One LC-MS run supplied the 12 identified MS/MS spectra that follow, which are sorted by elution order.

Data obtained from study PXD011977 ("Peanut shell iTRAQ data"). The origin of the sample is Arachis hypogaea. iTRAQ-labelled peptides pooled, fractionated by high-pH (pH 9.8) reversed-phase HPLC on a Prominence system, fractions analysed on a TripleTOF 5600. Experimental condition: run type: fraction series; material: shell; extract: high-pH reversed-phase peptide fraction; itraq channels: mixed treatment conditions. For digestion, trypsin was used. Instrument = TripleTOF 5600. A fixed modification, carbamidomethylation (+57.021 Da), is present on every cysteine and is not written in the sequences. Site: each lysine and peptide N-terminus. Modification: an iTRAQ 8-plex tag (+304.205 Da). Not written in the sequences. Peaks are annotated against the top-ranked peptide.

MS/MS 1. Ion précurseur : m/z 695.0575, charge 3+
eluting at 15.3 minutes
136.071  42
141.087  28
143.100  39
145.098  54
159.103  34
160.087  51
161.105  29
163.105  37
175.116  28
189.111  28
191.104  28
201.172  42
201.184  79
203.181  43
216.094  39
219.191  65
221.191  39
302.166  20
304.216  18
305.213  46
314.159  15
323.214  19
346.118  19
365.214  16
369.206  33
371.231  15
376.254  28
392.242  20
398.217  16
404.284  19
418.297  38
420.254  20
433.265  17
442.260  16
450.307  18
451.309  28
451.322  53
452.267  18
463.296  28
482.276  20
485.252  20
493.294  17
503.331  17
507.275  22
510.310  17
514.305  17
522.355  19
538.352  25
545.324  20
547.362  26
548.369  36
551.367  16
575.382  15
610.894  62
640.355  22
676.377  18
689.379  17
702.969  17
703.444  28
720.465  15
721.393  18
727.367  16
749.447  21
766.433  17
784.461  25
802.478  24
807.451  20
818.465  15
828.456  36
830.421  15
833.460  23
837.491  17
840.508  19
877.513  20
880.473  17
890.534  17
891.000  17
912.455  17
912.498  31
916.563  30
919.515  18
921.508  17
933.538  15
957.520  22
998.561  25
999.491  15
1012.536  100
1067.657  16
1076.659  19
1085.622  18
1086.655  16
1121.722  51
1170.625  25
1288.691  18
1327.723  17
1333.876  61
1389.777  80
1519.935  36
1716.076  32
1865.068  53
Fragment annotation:
493.29,b2 +TS
463.30,b3++ +K
1121.72,b5 +PV
610.89,b6++ +V
1333.88,b7 +I
702.97,b8++ +A
1519.94,b9 +D
1865.07,b12 +CGQ
689.38,p-NH3+++
305.21,cleaved tag
Best hit: TSKPVVIADCGQLS
Est. probability: 0.90

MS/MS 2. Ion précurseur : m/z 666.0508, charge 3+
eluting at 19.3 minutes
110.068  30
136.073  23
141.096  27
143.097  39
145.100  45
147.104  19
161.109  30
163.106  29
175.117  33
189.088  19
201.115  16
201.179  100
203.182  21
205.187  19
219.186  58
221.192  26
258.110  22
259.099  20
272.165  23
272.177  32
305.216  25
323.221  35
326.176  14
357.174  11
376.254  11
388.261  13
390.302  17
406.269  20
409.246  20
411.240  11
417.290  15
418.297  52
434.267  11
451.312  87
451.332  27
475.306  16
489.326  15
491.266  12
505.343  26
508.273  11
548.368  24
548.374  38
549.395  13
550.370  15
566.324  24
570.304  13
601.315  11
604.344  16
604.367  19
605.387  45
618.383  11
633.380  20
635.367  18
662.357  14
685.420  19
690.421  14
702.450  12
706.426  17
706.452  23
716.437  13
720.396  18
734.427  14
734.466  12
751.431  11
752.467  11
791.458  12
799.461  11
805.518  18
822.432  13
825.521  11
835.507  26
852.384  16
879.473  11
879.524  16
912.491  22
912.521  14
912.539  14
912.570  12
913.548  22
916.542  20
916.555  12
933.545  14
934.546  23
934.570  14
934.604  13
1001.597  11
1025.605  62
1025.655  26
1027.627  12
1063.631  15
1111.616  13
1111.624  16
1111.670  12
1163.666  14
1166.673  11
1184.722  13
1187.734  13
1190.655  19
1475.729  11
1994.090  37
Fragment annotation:
451.31,y1 +K
548.37,y2 +P
605.39,y3 +G
706.45,y4 +T
805.52,y5 +V
633.38,b3 +TVQ
734.43,b4 +T
934.55,b6 +TV
716.44,b4-H2O
916.54,b6-H2O
Best hit: TVQTTVQEVTGPK
Est. probability: 0.90

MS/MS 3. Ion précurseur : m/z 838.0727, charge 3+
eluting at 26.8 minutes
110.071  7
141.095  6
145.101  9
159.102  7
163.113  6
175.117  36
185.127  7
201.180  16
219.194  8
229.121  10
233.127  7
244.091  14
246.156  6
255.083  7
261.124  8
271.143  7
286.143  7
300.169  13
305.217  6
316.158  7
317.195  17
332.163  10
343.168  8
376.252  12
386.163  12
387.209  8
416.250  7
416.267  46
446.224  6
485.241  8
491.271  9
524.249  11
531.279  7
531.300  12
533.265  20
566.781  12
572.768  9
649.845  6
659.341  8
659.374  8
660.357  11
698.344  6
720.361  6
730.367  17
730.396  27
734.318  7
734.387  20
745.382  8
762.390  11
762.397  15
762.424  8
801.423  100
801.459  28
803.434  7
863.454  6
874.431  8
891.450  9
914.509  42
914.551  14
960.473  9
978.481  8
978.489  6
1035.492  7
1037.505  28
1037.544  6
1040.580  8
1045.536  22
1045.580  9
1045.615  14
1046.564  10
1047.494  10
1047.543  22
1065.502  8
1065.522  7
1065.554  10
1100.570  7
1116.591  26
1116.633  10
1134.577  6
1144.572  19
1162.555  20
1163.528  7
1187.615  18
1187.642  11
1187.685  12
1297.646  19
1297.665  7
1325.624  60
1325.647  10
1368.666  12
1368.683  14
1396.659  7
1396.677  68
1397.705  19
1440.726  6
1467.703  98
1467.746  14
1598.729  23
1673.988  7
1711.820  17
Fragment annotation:
175.12,y1 +R
246.16,y2 +A
317.20,y3 +A
159.10,y3++
416.27,y4 +V
531.28,y5 +D
659.34,y6 +Q
730.40,y7 +A
801.42,y8 +A
914.51,y9 +L
1045.54,y10 +M
1116.59,y11 +A
1187.62,y12 +A
376.25,b1 +A
491.27,b2 +D
762.40,b4 +RD
891.45,b5 +E
446.22,b5++
978.48,b6 +S
1065.50,b7 +S
533.27,b7++
1162.56,b8 +P
1325.62,b9 +Y
1396.66,b10 +A
1467.70,b11 +A
1598.73,b12 +M
1711.82,b13 +L
300.17,y3-NH3
745.38,b4-NH3
874.43,b5-NH3
960.47,b6-H2O
1047.49,b7-H2O
524.25,b7-H2O++
1144.57,b8-H2O
863.45,a5
1368.67,a10
185.13,internal-LA
233.13,internal-PY-CO
244.09,internal-QD
261.12,internal-PY
386.16,internal-AAQD
Best hit: ADRDESSPYAAMLAAQDVAAR
Est. probability: 0.99

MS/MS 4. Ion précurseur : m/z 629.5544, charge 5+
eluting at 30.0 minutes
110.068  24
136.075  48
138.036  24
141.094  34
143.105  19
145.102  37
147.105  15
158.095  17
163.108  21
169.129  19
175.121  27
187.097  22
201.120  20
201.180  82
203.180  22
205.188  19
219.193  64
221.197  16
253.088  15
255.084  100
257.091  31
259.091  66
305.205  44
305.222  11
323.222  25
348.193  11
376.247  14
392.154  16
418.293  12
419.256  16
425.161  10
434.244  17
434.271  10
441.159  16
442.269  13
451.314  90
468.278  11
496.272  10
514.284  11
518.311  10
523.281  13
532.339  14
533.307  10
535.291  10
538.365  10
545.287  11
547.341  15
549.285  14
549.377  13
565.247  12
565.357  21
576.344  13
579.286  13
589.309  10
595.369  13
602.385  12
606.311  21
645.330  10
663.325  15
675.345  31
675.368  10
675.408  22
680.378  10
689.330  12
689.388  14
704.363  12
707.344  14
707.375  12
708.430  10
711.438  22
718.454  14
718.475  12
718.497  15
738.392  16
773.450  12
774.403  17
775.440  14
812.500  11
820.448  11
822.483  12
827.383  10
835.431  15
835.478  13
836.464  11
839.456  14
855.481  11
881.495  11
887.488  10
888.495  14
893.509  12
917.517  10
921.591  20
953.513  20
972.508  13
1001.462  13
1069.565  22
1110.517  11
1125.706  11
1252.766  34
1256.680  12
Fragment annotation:
451.31,y1 +K
738.39,y4 +DGD
835.43,y5 +P
972.51,y6 +H
1069.57,y7 +P
535.29,y7++
775.44,y16+++
549.29,b2 +ED
606.31,b3 +G
707.34,b4 +T
820.45,b5 +L
675.41,b7++ +KP
839.46,y13-H2O++
689.33,b4-H2O
110.07,imm(H)
Best hit: EDGTLKPVAIELSLPHPDGDK
Est. probability: 0.99

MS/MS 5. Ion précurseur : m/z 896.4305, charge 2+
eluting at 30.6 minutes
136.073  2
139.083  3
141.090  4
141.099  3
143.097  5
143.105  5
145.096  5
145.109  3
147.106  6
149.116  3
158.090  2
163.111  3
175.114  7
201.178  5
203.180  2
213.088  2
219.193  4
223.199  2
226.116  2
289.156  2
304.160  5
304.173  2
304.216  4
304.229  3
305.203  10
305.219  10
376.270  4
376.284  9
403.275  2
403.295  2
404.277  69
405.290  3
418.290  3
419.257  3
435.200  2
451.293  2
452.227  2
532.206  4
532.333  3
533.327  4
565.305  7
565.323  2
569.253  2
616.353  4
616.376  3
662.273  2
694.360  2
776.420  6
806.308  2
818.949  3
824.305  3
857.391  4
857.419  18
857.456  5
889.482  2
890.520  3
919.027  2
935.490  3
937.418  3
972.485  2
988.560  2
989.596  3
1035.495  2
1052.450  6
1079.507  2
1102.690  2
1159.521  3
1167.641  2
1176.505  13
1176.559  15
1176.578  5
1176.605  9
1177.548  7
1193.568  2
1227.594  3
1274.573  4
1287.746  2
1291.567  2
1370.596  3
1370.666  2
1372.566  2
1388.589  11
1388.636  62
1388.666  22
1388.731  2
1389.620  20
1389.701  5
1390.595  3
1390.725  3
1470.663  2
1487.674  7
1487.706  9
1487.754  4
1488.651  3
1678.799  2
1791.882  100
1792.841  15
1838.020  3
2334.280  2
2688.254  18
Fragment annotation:
452.23,y3 +YNR
565.31,y4 +L
694.36,y5 +E
857.42,y6 +Y
1291.57,y10
1388.59,y11 +P
404.28,b1 +V
616.35,b3 +PD
935.49,b6 +GFD
1227.59,b8 +YE
158.09,y1-NH3
435.20,y3-NH3
1159.52,y9-NH3
1370.60,y11-H2O
376.28,a1
1791.88,p
532.21,internal-PDGFD
136.07,imm(Y)
Best hit: VPDGFDYELYNR
Est. probability: 0.99

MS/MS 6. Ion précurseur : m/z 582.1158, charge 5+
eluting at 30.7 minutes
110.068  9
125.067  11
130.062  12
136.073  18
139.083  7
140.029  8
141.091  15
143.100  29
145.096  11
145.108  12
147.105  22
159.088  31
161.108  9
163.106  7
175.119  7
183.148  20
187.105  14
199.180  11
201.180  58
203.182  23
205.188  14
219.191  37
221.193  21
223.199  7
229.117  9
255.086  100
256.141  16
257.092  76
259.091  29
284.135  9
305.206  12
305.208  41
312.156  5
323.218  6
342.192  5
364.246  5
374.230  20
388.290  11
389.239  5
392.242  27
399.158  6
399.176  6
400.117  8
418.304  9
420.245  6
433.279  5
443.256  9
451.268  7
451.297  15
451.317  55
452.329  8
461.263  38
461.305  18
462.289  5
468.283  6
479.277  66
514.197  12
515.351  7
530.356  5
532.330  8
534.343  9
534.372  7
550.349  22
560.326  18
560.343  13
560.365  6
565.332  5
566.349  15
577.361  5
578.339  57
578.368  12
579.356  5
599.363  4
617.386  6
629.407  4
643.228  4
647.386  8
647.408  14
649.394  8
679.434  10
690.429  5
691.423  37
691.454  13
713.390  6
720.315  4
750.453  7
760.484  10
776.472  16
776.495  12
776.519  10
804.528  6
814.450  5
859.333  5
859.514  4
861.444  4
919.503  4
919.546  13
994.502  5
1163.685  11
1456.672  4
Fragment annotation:
451.32,y1 +K
713.39,y3 +DM[+15.9949]
1456.67,y9
994.50,y11++ +VK
392.24,b1 +S
479.28,b2 +S
578.34,b3 +V
691.42,b4 +L
804.53,b5 +L
919.55,b6 +D
720.32,y9-NH3++
461.26,b2-H2O
560.34,b3-H2O
364.25,a1
550.35,a3
776.52,a5
760.48,internal-LDVK
Best hit: SSVLLDVKPWDDETDM[+15.9949]K
Est. probability: 0.98

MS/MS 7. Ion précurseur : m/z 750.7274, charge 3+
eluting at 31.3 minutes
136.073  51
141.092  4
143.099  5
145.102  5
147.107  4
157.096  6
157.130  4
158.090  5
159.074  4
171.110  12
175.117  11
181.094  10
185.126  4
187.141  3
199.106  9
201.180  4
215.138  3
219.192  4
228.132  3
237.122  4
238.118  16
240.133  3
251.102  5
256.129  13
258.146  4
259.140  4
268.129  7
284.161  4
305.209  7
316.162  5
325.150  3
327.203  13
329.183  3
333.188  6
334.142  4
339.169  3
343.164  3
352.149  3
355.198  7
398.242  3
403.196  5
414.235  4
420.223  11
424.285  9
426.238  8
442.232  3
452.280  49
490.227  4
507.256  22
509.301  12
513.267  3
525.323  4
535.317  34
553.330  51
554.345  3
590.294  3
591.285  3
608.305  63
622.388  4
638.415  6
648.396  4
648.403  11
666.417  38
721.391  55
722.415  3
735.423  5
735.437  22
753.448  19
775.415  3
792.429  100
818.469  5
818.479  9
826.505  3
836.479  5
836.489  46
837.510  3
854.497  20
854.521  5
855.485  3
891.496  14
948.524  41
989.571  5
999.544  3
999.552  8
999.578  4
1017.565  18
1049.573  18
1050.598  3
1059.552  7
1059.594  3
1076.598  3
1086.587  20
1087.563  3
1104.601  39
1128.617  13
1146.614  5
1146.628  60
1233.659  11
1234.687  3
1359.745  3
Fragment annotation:
175.12,y1 +R
333.19,y3 +GT
420.22,y4 +S
507.26,y5 +S
608.31,y6 +T
721.39,y7 +I
792.43,y8 +A
891.50,y9 +V
948.52,y10 +G
1049.57,y11 +T
1146.61,y12 +P
1233.66,y13 +S
452.28,b1 +F
553.33,b2 +T
666.42,b3 +I
753.45,b4 +S
854.50,b5 +T
1017.57,b6 +Y
1104.60,b7 +S
1359.75,b10 +PTG
158.09,y1-NH3
259.14,y2-NH3
316.16,y3-NH3
403.20,y4-NH3
490.23,y5-NH3
590.29,y6-H2O
591.29,y6-NH3
775.42,y8-NH3
1128.62,y12-H2O
535.32,b2-H2O
648.40,b3-H2O
735.44,b4-H2O
836.48,b5-H2O
999.54,b6-H2O
1086.59,b7-H2O
424.29,a1
638.42,a3
826.51,a5
989.57,a6
1076.60,a7
215.14,internal-TI
256.13,internal-PTG
258.15,internal-TGV
329.18,internal-TGVA
343.16,internal-SPTG
355.20,internal-PTGV
426.24,internal-PTGVA
136.07,imm(Y)
Best hit: FTISTYSPTGVAITSSGTR
Est. probability: 0.99

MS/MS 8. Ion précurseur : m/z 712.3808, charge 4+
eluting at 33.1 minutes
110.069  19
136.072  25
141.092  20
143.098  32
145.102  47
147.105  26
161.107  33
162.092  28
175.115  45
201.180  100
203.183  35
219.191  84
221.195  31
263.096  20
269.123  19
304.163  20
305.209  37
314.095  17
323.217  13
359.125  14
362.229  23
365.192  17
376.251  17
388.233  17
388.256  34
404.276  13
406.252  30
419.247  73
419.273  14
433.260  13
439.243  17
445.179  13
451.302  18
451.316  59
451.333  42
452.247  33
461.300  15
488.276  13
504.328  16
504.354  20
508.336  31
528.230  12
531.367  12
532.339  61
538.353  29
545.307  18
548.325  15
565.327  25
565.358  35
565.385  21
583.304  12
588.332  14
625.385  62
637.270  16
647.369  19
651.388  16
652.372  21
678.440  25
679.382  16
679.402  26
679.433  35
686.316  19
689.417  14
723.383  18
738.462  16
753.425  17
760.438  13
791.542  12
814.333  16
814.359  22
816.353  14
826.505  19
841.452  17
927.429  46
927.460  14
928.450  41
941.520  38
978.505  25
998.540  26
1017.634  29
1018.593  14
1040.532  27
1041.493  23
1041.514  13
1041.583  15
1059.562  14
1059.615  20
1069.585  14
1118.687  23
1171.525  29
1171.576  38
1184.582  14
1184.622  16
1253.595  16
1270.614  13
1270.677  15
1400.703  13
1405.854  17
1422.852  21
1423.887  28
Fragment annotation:
451.32,y1 +K
565.36,y2 +N
678.44,y3 +L
791.54,y4 +I
452.25,b1 +M[+15.9949]
565.33,b2 +I
652.37,b3 +S
753.43,b4 +T
927.46,b6 +SS
1171.53,b8 +DE
1270.61,b9 +V
548.33,y2-NH3
978.51,b7-CH4SO
305.21,cleaved tag
Best hit: M[+15.9949]ISTSSDEVIITNDGATILNK
Est. probability: 0.90
Likely interfering peptide: NLFFDGADSELSSK, charge 3, m/z 713.37; its peaks: b2 532.34, y3 625.39, b3 679.40, y4 738.46, b8 1184.58

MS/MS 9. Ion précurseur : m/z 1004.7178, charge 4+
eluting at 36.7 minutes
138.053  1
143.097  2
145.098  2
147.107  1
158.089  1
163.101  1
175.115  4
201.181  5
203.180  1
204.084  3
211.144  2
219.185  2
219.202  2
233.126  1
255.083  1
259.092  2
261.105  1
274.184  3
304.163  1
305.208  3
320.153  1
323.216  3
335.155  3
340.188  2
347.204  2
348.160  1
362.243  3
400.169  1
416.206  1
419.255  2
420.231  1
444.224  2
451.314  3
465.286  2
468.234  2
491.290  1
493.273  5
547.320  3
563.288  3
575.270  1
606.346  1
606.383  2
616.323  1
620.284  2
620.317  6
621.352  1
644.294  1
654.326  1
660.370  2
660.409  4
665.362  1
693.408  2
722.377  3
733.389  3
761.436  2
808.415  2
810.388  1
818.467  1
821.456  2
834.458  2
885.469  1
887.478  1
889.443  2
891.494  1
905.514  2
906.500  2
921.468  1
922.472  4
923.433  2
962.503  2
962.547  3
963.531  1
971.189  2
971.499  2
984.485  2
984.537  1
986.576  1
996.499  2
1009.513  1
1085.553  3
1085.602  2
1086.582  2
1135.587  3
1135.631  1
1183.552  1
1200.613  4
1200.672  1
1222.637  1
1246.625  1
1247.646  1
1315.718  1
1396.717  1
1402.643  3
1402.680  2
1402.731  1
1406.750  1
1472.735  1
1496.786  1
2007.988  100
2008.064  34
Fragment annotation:
274.18,y2 +VR
563.29,y5 +SSD
733.39,y7 +IG
921.47,y9 +ST
1135.59,y11 +DV
1246.63,y24++
419.26,b1 +N
547.32,b3 +AG
660.41,b4 +I
761.44,b5 +T
818.47,b6 +G
905.51,b7 +S
962.50,b8 +G
1222.64,b10 +PY
1396.72,b12 +SS
616.32,y12-NH3++
887.48,b7-H2O
Best hit: NAGITGSGPYSSQPLESNLEDTSGTIDVSTIGSSDVR
Est. probability: 0.90

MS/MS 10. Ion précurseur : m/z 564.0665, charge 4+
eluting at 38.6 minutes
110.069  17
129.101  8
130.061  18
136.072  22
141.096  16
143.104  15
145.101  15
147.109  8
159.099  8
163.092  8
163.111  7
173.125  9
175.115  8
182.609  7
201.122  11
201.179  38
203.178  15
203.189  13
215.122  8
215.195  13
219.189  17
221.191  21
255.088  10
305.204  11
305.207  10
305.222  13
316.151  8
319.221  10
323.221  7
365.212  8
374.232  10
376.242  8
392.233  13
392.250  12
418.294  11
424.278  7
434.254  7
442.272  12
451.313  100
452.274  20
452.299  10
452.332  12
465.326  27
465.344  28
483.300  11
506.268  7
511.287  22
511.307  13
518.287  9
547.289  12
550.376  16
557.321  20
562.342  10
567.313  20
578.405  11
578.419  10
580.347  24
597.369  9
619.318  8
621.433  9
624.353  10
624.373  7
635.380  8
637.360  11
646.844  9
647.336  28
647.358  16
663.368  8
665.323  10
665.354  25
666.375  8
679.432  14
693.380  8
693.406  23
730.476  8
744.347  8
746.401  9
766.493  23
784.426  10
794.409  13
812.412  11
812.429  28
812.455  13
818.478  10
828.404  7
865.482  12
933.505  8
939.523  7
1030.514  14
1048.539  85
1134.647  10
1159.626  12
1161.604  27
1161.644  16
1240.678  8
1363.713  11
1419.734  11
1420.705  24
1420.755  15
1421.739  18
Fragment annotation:
451.31,y1 +K
550.38,y2 +V
621.43,y3 +A
452.27,b1 +F
933.51,b6
1048.54,b7 +D
1161.60,b8 +I
646.84,b9++ +M
1363.71,b10 +A
1420.71,b11 +G
1030.51,b7-H2O
424.28,a1
316.15,internal-SDI
110.07,imm(H)
Best hit: FISGHSDIMAGVLAVK
Est. probability: 0.99

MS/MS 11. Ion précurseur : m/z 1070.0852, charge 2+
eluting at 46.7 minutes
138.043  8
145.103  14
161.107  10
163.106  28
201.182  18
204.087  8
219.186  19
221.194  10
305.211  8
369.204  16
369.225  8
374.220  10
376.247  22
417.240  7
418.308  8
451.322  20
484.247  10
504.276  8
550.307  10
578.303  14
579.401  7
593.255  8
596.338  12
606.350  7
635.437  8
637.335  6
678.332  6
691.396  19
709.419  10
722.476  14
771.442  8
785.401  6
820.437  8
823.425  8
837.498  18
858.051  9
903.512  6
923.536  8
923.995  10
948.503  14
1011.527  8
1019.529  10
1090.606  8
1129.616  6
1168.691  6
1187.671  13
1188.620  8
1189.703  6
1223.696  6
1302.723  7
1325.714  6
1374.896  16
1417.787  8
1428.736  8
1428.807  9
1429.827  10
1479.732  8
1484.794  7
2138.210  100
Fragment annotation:
451.32,y1 +K
635.44,y3 +AI
722.48,y4 +S
837.50,y5 +D
376.25,b1 +A
578.30,b3 +SD
691.40,b4 +I
820.44,b5 +E
948.50,b7 +GA
1019.53,b8 +A
1302.72,b11 +AVL
550.31,a3
305.21,cleaved tag
Best hit: ASDIEGAAAVLDSAIK
Est. probability: 0.99

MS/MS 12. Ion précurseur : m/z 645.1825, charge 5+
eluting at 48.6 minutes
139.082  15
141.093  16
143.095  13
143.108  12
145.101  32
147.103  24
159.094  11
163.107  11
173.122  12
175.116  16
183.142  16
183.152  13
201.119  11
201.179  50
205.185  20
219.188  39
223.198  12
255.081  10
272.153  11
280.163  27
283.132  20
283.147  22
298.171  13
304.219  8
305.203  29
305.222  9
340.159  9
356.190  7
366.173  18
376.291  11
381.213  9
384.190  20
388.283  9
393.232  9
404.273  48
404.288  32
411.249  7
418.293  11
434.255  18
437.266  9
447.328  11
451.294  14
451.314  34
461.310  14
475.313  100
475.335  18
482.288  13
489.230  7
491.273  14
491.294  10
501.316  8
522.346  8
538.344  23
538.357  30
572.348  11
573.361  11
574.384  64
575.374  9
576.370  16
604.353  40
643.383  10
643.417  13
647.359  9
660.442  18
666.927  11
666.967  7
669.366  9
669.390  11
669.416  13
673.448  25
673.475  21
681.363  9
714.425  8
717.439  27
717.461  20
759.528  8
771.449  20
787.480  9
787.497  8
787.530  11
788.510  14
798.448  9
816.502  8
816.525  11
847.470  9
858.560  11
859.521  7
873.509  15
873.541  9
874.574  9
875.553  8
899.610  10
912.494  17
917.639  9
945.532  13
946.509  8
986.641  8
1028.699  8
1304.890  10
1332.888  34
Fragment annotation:
451.31,y1 +K
538.34,y2 +S
669.39,y3 +M
798.45,y4 +E
912.49,y5 +N
945.53,y15++
404.29,b1 +V
475.31,b2 +A
574.38,b3 +V
673.45,b4 +V
787.50,b5 +N
1332.89,b7 +LK
376.29,a1
447.33,a2
1304.89,a7
384.19,internal-PGQT
Best hit: VAVVNLKPGQTPISIAINEMSK
Est. probability: 0.99
Likely interfering peptide: EGLLVGISSGAAAAAAIR, charge 3, m/z 644.38; its peaks: b2 491.27, y5 501.32, y6 572.35, y8 714.43, b4 717.44, y9 771.45